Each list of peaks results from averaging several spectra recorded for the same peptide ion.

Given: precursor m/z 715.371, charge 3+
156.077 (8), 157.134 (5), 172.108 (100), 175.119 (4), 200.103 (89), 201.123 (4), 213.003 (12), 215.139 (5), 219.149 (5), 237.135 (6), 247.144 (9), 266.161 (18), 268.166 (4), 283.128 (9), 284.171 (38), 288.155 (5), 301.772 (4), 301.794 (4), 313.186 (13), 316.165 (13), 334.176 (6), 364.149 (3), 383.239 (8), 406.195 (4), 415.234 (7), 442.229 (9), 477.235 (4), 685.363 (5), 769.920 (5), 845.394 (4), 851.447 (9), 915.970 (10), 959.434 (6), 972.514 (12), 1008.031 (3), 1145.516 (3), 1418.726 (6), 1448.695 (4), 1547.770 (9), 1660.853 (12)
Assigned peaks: 284.171 = y2, 383.239 = y3, 769.920 = y14++, 851.447 = y15++, 915.970 = y16++, 972.514 = y17++, 1008.031 = y18++, 266.161 = y2-H2O, 288.155 = int(SVT), 364.149 = int(EYA), 406.195 = int(IEY), 477.235 = int(AIEY)
Best candidate: [+58.0055]-AAIEYAIANDRDSVTLVHK [99%]
Molecular formula: C93H150N26O32
Theoretical neutral mass: 2143.0909 Da
Taxon: Escherichia coli
Order not shown by the fragments: A6-L16, H18-K19

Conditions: Derived from Escherichia coli. Fragmentation was carried out by HCD.